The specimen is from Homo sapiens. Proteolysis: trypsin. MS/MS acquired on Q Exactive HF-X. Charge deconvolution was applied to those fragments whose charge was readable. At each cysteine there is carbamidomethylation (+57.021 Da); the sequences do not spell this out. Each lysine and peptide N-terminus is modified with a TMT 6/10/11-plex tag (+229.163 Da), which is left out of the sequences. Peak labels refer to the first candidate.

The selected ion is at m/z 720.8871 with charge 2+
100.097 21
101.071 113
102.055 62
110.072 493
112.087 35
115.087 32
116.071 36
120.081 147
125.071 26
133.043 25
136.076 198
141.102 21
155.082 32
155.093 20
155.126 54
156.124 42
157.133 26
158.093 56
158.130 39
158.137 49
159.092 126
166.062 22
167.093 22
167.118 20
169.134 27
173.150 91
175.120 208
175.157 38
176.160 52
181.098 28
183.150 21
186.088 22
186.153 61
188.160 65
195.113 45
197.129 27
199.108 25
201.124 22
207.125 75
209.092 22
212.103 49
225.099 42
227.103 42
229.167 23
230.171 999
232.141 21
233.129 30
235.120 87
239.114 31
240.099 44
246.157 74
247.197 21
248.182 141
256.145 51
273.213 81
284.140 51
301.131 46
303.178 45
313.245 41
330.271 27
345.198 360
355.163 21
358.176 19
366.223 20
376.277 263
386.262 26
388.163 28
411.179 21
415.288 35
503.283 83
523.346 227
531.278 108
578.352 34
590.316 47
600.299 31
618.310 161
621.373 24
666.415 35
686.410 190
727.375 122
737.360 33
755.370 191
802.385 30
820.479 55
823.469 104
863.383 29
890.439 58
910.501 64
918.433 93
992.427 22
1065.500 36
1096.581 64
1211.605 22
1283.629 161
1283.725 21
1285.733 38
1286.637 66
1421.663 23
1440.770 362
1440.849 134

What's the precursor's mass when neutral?
By the relation M = (m/z − 1.00728) × 2, M is 1439.760 Da.

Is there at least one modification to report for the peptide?
Modifications to report: none.

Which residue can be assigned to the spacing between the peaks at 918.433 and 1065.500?
It works out to 147.067, which fits phenylalanine (F) (residue mass 147.068).

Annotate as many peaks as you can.
y1 = 376.277 | y2 = 523.346 | y3 = 686.410 | y4 = 823.469 | y5 = 910.501 | y6 = 1096.581 | b1 = 345.198 | b2 = 531.278 | b3 = 618.310 | b4 = 755.370 | b5 = 918.433 | b6 = 1065.500 | b3-H2O = 600.299 | b4-H2O = 737.360 | a2 = 503.283 | a3 = 590.316 | a4 = 727.375 | a5 = 890.439 | parent = 1440.770 | internal-SHY = 388.163 | internal-WSH = 411.179 | immonium H = 110.072 | immonium F = 120.081 | immonium Y = 136.076 | immonium W = 159.092 | intact tag = 230.171

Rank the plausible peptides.
DWSHYFK
Certainty: 99%